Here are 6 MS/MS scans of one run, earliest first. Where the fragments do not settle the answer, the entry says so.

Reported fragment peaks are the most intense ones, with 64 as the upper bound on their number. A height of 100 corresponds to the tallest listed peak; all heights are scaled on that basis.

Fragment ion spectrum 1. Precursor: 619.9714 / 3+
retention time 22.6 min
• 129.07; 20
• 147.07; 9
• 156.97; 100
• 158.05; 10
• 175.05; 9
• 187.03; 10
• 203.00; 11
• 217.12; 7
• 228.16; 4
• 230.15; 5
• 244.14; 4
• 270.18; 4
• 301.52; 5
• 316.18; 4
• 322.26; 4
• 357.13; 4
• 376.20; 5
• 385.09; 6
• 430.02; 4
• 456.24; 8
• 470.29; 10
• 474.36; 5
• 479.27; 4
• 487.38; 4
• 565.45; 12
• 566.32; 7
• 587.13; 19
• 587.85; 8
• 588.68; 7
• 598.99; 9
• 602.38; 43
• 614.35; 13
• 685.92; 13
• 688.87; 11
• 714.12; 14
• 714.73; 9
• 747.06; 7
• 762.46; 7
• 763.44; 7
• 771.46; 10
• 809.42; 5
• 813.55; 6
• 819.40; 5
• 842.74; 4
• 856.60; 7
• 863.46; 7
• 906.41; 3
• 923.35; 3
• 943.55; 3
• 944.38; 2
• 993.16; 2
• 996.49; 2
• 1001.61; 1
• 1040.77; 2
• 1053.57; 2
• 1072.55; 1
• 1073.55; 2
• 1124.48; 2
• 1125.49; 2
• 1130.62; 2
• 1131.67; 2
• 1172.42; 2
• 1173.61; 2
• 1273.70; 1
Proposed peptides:
1) SDLNGPTDNNNIPETKK at M+1 (99%)
Bonds covered: 10 of 16; Precursor neutral mass: 1856.892 Da (M+1 peak)
Labelled peaks:
| m/z | ion |
|---|---|
| 129.07 | y(1)-H2O |
| 147.07 | y(1) |
| 175.05 | a(2) |
| 203.00 | b(2) |
| 316.18 | b(3) |
| 376.20 | y(3) |
| 430.02 | b(4) |
| 470.29 | b(5)-NH3 |
| 587.13 | y(10)++ |
| 602.38 | y(5) |
| 685.92 | y(12)++ |
| 714.12 | y(13)++ |
| 762.46 | y(14)-H2O++ |
| 771.46 | y(14)++ |
| 943.55 | y(8) |
| 944.38 | y(8) M+1 |
| 1172.42 | y(10) |
| 1273.70 | y(11) |

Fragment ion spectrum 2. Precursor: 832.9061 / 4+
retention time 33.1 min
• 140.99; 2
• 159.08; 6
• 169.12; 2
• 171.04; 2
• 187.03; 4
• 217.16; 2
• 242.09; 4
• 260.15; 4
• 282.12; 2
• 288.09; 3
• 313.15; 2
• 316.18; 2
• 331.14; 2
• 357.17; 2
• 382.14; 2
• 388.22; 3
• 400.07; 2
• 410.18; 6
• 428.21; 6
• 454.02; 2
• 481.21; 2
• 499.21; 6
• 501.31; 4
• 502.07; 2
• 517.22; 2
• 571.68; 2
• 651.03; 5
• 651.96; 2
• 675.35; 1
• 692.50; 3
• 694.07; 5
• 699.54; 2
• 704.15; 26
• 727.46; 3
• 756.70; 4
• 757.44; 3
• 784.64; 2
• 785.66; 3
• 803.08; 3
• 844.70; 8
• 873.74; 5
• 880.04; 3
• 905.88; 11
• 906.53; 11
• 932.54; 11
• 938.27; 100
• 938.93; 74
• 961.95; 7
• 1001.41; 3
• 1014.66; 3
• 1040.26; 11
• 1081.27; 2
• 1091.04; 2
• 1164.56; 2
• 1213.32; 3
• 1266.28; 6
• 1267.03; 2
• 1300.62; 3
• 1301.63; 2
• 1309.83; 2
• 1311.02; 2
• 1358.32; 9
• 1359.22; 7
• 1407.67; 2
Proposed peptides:
1) SVTSAAPPSPATTHQHSLEEPSN(+0.98)GIRESAPSGK (85%)
Bonds covered: 10 of 32; Precursor neutral mass: 3327.595 Da
Labelled peaks:
| m/z | ion |
|---|---|
| 159.08 | a(2) |
| 260.15 | a(3) |
| 288.09 | b(3) |
| 388.22 | y(4) |
| 428.21 | b(5)-H2O |
| 499.21 | b(6)-H2O |
| 501.31 | y(10)++ |
| 517.22 | b(6) |
| 651.03 | y(13)++ |
| 844.70 | y(24)+++ |
| 880.04 | y(17)++ |
| 905.88 | y(26)+++ |
| 932.54 | y(27)-H2O+++ or y(27)-NH3+++ |
| 938.27 | y(27)+++ |
| 961.95 | y(28)+++ |
| 1001.41 | y(10) |
| 1266.28 | y(24)++ |
| 1300.62 | y(13) |
| 1301.63 | y(13) M+1 |
| 1309.83 | y(25)++ |
| 1358.32 | y(26)++ |

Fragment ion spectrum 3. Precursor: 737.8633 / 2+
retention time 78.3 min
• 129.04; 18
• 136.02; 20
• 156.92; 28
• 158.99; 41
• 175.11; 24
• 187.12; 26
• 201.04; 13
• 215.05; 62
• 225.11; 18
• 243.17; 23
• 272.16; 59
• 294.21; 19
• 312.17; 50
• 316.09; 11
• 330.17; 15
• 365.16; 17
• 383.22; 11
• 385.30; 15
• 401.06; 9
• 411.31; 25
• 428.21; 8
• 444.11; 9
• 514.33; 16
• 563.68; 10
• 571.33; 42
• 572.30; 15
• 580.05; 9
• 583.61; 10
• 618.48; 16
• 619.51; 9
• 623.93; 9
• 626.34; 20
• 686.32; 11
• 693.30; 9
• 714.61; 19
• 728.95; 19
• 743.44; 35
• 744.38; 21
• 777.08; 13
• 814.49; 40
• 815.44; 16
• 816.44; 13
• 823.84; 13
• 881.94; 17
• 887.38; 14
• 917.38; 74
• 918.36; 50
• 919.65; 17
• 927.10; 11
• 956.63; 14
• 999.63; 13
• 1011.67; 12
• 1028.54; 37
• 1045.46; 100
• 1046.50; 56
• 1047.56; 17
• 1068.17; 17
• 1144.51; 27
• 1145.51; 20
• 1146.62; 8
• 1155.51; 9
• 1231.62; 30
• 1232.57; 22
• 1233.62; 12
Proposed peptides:
1) ELSVQCAGDWLPR at M+1 (99%)
Bonds covered: 11 of 12; Precursor neutral mass: 1473.712 Da (M+1 peak)
Labelled peaks:
| m/z | ion |
|---|---|
| 158.99 | W immonium |
| 175.11 | y(1) |
| 215.05 | a(2) |
| 225.11 | b(2)-H2O |
| 243.17 | b(2) |
| 272.16 | y(2) |
| 312.17 | b(3)-H2O |
| 330.17 | b(3) |
| 385.30 | y(3) |
| 411.31 | b(4)-H2O |
| 571.33 | y(4) |
| 572.30 | y(4) M+1 |
| 686.32 | y(5) |
| 743.44 | y(6) |
| 744.38 | y(6) M+1 |
| 814.49 | y(7) |
| 815.44 | y(7) M+1 |
| 917.38 | y(8) |
| 918.36 | y(8) M+1 |
| 1045.46 | y(9) |
| 1046.50 | y(9) M+1 |
| 1144.51 | y(10) |
| 1145.51 | y(10) M+1 |
| 1231.62 | y(11) |
| 1232.57 | y(11) M+1 |

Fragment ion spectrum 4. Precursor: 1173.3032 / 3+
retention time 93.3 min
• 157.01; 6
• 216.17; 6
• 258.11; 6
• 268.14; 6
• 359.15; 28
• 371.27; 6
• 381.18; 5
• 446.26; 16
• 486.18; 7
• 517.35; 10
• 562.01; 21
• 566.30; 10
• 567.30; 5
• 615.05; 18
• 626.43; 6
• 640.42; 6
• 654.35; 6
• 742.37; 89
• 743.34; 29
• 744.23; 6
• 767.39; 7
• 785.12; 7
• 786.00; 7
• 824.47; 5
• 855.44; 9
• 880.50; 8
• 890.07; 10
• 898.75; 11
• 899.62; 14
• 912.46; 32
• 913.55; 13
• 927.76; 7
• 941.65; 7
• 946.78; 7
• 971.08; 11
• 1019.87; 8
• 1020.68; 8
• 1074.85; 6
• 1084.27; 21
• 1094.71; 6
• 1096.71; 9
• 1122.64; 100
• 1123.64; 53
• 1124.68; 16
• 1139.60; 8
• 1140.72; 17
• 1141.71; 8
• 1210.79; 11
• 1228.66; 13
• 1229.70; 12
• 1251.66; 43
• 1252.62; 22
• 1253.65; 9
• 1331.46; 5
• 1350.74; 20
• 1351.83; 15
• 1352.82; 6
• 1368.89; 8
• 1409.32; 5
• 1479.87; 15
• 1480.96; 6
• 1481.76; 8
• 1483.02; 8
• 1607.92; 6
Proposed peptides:
1) LISKGPGQVSTAASALSLDLQEVEPLGLPQASPSR at M+1 (99%)
Bonds covered: 17 of 34; Precursor neutral mass: 3516.888 Da (M+1 peak)
Labelled peaks:
| m/z | ion |
|---|---|
| 359.15 | y(3) |
| 446.26 | y(4) |
| 517.35 | y(5) |
| 562.01 | y(11)++ |
| 626.43 | y(12)++ |
| 742.37 | y(7) |
| 743.34 | y(7) M+1 |
| 785.12 | b(17)++ |
| 855.44 | y(8) |
| 880.50 | b(9) |
| 890.07 | b(19)-H2O++ |
| 898.75 | b(19)++ |
| 912.46 | y(9) |
| 913.55 | y(9) M+1 |
| 946.78 | b(20)-H2O++ |
| 1019.87 | b(21)++ |
| 1084.27 | b(22)++ |
| 1122.64 | y(11) |
| 1123.64 | y(11) M+1 |
| 1139.60 | b(12) |
| 1210.79 | b(13) |
| 1251.66 | y(12) |
| 1252.62 | y(12) M+1 |
| 1350.74 | y(13) |
| 1351.83 | y(13) M+1 |
| 1368.89 | y(27)++ or b(15) |
| 1479.87 | y(14) |
| 1480.96 | y(14) M+1 |
| 1481.76 | b(16) |
| 1607.92 | y(15) |

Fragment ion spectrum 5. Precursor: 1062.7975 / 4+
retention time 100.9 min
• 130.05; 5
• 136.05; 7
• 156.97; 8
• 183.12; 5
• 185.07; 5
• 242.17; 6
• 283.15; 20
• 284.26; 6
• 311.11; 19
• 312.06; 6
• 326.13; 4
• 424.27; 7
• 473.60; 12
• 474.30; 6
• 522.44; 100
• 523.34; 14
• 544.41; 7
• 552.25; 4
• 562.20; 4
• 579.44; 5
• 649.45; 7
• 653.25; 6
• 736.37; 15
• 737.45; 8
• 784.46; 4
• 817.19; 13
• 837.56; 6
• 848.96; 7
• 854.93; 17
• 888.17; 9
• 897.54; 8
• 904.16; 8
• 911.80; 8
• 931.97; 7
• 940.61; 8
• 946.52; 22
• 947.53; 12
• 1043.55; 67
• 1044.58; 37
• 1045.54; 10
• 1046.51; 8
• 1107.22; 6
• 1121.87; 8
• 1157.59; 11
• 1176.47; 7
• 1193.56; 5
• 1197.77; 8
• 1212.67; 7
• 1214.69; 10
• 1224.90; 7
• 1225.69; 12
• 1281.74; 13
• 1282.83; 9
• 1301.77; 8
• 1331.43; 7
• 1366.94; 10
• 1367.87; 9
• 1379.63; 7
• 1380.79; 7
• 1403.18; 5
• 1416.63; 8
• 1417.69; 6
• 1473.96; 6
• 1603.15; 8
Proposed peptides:
1) YFLQTTTPLDYEKVKDYTIEIVAVDSGNPPLSSTNSLK at M+1 (99%)
Bonds covered: 17 of 37; Precursor neutral mass: 4247.161 Da (M+1 peak)
Labelled peaks:
| m/z | ion |
|---|---|
| 130.05 | y(1)-NH3 |
| 242.17 | y(2)-H2O |
| 283.15 | a(2) |
| 311.11 | b(2) |
| 424.27 | b(3) |
| 473.60 | y(9)++ |
| 522.44 | y(10)++ |
| 552.25 | b(4) |
| 562.20 | y(5) |
| 579.44 | y(11)++ |
| 649.45 | y(6) |
| 653.25 | b(5) |
| 736.37 | y(7) |
| 737.45 | y(7) M+1 |
| 817.19 | b(20)+++ |
| 854.93 | b(21)+++ |
| 888.17 | b(22)+++ |
| 946.52 | y(9) |
| 947.53 | y(9) M+1 |
| 1043.55 | y(10) |
| 1044.58 | y(10) M+1 |
| 1157.59 | y(11) |
| 1214.69 | y(12) |
| 1281.74 | b(21)++ |
| 1301.77 | y(13) |
| 1331.43 | b(22)++ |
| 1366.94 | b(23)++ |
| 1416.63 | y(14) |
| 1417.69 | y(14) M+1 |
| 1473.96 | b(25)++ |

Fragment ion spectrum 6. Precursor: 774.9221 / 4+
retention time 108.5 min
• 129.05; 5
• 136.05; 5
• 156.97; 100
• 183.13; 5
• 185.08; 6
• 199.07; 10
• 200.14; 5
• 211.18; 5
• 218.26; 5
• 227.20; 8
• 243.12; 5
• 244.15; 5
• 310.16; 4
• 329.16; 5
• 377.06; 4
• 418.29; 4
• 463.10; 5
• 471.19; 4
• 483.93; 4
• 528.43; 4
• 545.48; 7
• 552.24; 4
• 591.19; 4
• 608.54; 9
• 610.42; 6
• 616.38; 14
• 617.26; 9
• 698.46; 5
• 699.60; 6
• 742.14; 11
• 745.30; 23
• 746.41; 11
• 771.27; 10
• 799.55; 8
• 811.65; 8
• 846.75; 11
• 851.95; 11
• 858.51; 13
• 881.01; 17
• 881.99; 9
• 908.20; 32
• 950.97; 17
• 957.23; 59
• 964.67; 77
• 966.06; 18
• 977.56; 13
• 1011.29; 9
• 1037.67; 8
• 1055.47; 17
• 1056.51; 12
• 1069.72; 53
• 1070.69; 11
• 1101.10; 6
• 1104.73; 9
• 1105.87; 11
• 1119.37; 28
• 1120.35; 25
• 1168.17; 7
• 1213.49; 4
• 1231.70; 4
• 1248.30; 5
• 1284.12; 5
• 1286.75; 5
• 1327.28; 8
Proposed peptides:
1) QPLEREQCLALLALGARLYVGGTEELPR at M+1 (55%)
Precursor neutral mass: 3095.659 Da (M+1 peak)
Labelled peaks:
| m/z | ion |
|---|---|
| 136.05 | Y immonium |
| 156.97 | y(1)-H2O |
| 377.06 | b(6)++ |
| 851.95 | y(16)++ |
| 881.01 | b(7) |
| 881.99 | b(7) M+1 |
| 908.20 | y(17)++ |
| 957.23 | y(9) |
| 964.67 | y(18)++ |
| 1069.72 | b(19)++ |
| 1119.37 | b(20)++ |

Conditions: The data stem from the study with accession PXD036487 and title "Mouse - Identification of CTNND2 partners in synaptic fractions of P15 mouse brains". In terms of species, the sample is from Mus musculus. The study seeks binding partners of the synaptic protein CTNND2 (delta-catenin) in developing synapses. Synaptic membrane fractions from postnatal day 15 mouse brains were immunoprecipitated with an anti-CTNND2 antibody or control rabbit IgG, and the bound proteins were identified by LC-MS/MS. The sample: strain: Swiss; material: brain synaptic membrane fraction; time: postnatal day 15. The proteins underwent trypsin digestion. Instrument = Orbitrap Fusion; fragmentation = HCD. Low-resolution MS/MS; allow 0.5 m/z on fragment masses.